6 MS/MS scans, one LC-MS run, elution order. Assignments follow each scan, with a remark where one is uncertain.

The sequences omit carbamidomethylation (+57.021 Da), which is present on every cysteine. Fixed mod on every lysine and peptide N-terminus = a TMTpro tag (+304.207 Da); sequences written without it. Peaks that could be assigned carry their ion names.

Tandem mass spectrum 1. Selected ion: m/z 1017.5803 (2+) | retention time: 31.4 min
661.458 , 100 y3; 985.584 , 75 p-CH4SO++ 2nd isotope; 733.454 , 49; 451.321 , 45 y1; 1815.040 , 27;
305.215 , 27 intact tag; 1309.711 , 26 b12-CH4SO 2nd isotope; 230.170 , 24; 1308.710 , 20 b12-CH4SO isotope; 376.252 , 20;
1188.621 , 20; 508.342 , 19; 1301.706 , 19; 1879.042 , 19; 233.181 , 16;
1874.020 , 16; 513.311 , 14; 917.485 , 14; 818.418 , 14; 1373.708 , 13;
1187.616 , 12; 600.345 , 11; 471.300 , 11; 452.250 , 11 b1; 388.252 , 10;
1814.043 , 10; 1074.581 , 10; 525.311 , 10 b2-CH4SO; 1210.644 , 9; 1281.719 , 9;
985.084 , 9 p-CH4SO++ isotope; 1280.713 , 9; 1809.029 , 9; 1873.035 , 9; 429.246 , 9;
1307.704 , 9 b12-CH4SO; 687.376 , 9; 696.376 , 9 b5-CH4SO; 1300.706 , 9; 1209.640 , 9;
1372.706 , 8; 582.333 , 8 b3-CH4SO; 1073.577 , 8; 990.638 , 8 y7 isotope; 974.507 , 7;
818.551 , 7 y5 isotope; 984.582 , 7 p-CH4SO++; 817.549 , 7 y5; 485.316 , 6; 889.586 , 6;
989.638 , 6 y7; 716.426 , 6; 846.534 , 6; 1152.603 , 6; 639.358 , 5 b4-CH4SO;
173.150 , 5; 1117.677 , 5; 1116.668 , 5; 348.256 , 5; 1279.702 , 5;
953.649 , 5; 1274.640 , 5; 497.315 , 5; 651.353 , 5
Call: M[Oxidation]HGGGPSVTAGVPLK picked at isotope +2
Confidence: 0.60
Runners-up: -

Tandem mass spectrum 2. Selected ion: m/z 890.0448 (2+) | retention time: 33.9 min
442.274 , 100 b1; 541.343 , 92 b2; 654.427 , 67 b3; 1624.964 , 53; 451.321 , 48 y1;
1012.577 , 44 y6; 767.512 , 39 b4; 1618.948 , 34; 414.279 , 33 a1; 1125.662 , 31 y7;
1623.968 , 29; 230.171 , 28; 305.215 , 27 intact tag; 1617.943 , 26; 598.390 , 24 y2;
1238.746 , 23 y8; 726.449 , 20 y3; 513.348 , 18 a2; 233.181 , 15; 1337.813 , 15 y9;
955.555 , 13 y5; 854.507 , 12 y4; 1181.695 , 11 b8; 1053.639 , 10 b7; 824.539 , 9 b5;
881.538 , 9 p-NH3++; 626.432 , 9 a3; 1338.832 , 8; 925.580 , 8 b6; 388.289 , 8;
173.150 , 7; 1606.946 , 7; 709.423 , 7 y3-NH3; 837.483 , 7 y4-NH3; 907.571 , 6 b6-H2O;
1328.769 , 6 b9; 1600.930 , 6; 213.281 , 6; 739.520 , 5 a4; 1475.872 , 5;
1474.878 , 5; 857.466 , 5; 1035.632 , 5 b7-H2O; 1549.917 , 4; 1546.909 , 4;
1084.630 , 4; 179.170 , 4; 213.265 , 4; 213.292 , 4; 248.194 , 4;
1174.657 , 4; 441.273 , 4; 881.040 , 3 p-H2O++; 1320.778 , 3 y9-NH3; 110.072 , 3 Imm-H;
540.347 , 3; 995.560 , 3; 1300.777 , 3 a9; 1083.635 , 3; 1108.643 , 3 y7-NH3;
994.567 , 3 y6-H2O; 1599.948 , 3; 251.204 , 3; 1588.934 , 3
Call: HVILGTQQFK
Confidence: 0.99
Runners-up: -
Explained intensity: 71% | Cleavages seen: 9 of 9 | Protein: Eukaryotic translation initiation factor 3 subunit D (EIF3D, O15371)

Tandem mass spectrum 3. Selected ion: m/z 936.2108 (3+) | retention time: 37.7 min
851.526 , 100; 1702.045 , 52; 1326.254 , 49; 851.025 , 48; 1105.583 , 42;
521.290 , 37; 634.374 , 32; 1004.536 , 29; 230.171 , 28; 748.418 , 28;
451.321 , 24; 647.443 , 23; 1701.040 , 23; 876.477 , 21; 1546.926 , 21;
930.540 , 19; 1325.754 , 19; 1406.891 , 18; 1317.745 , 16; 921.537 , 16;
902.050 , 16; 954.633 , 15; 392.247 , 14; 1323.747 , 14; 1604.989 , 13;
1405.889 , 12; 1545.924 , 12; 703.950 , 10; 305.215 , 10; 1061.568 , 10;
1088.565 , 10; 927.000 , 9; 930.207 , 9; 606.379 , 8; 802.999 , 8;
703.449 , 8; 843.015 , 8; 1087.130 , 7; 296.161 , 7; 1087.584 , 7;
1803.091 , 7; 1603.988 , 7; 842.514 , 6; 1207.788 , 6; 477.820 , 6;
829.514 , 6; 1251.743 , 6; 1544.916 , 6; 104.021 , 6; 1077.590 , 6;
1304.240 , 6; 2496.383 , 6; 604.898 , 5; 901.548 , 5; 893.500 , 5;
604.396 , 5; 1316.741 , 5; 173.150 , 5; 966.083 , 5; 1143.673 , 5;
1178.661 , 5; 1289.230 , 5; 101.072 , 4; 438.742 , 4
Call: no reliable match

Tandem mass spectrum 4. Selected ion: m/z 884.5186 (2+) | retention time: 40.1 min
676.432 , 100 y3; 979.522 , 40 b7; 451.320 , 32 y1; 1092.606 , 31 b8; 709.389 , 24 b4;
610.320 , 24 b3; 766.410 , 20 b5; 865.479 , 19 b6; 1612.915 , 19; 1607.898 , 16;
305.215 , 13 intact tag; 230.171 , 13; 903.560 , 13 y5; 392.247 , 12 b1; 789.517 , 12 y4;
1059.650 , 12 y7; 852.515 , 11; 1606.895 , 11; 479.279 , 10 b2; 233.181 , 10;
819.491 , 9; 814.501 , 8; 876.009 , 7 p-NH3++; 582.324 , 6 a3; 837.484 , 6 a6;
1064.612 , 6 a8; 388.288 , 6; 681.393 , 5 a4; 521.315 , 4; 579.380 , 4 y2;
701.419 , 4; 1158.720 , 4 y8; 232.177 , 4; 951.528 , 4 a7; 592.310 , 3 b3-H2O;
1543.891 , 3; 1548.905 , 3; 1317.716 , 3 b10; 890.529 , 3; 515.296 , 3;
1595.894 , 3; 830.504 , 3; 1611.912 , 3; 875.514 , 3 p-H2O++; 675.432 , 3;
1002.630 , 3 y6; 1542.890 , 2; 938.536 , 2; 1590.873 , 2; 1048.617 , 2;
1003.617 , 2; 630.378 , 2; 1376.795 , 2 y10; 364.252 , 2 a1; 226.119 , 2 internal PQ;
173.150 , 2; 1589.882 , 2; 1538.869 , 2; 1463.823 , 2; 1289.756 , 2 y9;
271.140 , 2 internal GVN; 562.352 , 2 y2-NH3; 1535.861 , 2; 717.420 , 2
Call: SSMVGVNLPQK
Confidence: 0.99
Runners-up: -
Explained intensity: 72% | Cleavages seen: 10 of 10 | Protein: Phosphoglycerate kinase 1 (PGK1, P00558)

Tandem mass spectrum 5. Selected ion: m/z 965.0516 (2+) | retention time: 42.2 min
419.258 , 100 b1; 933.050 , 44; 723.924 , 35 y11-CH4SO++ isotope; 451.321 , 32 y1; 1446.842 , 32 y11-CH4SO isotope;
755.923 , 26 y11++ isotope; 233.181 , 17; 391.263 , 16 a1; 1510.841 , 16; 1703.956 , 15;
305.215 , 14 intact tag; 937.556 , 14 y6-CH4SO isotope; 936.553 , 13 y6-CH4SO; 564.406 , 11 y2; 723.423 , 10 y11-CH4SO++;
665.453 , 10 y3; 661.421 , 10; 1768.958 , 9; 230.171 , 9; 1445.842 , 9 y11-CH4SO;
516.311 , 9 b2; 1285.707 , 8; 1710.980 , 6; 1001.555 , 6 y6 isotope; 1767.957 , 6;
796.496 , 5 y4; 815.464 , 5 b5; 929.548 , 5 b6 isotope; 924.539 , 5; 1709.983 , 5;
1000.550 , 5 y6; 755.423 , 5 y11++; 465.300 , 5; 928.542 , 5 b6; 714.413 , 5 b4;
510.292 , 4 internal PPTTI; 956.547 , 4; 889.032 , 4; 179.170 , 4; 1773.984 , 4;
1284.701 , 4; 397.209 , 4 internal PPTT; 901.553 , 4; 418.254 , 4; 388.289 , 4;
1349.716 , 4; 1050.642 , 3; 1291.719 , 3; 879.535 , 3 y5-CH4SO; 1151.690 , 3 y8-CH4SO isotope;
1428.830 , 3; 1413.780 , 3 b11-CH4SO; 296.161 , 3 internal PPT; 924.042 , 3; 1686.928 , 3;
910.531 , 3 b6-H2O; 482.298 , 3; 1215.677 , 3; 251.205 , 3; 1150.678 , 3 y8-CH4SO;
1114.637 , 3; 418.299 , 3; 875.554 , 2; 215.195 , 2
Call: NPPTTIGM[Oxidation]MTLK picked at isotope +1
Confidence: 0.95
Runners-up: -
Explained intensity: 64% | Cleavages seen: 9 of 11 | Protein: Telomeric repeat-binding factor 2 (TERF2, Q15554)

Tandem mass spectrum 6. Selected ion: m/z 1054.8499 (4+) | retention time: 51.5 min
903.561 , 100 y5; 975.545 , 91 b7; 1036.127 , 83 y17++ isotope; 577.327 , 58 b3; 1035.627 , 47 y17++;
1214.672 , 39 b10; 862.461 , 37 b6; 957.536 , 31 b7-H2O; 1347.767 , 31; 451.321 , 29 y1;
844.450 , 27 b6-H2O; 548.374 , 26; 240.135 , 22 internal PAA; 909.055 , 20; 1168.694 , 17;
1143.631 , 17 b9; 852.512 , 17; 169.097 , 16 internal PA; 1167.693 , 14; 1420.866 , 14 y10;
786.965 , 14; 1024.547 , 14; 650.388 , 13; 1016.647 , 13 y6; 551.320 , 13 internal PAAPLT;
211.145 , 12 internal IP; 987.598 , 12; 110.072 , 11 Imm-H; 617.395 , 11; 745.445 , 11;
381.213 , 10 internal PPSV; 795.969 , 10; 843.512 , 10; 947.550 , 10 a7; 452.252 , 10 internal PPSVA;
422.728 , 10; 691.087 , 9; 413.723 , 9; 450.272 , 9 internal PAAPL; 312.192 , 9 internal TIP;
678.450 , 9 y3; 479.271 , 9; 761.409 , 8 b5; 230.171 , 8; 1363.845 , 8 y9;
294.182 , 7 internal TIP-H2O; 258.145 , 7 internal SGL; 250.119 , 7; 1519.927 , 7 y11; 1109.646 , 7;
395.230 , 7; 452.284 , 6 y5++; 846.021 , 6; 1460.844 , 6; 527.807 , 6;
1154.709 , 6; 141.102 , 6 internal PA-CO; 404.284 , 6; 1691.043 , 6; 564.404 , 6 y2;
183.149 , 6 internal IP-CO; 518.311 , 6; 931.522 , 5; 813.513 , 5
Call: GSQPSTIPAAPLTTNSGLM[Oxidation]PPSVAVVGPLHIPQNIK picked at isotope +2
Confidence: 0.85
Runners-up: -
Explained intensity: 70% | Cleavages seen: 15 of 35 | Protein: Nuclear receptor coactivator 6 (NCOA6, Q14686)

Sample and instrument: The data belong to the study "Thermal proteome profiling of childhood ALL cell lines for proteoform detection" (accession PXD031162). The biological material was derived from Homo sapiens. Cells heated 3 min at 8 temperatures (41–63 °C), freeze-thaw lysis, soluble fraction digested with Lys-C/trypsin, TMTpro 16-plex labeled (two cell lines per set), HiRIEF fractionation (pI 3-10), nanoLC C18 on Q Exactive HF, DDA top5 HCD. Sample details: material: cells; health: childhood B cell precursor acute lymphoblastic leukemia; extract: soluble protein after heat treatment; fraction: 57. enzyme=trypsin. The spectra come from Q Exactive HF, and fragmentation was by HCD.